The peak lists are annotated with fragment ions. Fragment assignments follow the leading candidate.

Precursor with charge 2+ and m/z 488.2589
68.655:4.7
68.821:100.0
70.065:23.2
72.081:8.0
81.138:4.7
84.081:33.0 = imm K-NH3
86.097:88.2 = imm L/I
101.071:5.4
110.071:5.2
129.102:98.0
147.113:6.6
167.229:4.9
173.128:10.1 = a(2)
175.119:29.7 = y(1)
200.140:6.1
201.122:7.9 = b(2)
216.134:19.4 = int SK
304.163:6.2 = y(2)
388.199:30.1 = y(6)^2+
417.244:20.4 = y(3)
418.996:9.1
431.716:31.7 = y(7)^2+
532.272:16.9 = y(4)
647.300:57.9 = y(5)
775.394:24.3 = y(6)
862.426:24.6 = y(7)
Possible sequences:
- LSKDDIER, firm
Elemental formula: C40H70N12O16
Calculated monoisotopic mass: 974.5033 Da
Mass error: -0.0 ppm
Explained intensity: 59%
Stretches of unproven order: none

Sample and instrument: Sampled organism(s): Caenorhabditis elegans. Recorded for this sample: material: whole animals, neuronal proteins labelled by TurboID; genotype: pkc-1(nj3) loss of function; pan-neuronal TurboID; time: young adult; extract: streptavidin-enriched proteins, total peptides. Protein cleavage by trypsin. Instrument: Q Exactive HF (fragmentation by HCD).